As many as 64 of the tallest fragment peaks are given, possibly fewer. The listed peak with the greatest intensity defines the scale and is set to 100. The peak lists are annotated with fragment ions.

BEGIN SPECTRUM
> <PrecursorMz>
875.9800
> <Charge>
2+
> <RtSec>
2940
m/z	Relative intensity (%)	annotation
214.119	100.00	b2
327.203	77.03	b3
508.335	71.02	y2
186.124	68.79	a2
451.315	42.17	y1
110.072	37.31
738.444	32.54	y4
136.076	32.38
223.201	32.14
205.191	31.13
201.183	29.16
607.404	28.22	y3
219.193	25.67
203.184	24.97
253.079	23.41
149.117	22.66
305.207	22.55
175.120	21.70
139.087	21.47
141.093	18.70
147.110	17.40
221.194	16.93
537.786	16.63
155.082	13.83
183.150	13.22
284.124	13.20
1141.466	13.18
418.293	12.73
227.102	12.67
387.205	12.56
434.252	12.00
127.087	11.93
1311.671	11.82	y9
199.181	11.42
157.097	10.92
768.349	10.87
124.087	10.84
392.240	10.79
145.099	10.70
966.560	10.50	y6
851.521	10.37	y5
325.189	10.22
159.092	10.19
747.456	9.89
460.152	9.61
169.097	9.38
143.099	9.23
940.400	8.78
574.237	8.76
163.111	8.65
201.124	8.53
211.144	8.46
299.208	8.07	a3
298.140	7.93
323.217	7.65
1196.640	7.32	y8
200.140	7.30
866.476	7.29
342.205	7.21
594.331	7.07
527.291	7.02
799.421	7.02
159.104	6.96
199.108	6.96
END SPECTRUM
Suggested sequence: NVLIDTEDIMVGK[+304.2054]
Match confidence: near certain
Modified residues: an iTRAQ 8-plex tag on K13; Formula: C69[13C]7H131N18[15N]O25S; Precursor error: -2.0 ppm; Bond coverage: 10 of 12; Observed mass: 1749.945 Da; Order not fixed by the main ion series: N1-V2, T6-E7

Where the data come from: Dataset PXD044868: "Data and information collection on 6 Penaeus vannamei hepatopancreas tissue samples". Biological source: Penaeus vannamei. Shrimp (Penaeus vannamei) were injected with dsRNA against interferon regulatory factor (PvIRF) or control EGFP dsRNA, then infected with white spot syndrome virus 12 h later. Hepatopancreas was collected 12 h after infection, pooled into three subgroups per group, and profiled by iTRAQ quantitative proteomics. Sample conditions: material: hepatopancreas; treatment: white spot syndrome virus infection; time: 12 h post infection. The proteins had been digested by trypsin. Measured on Q Exactive HF.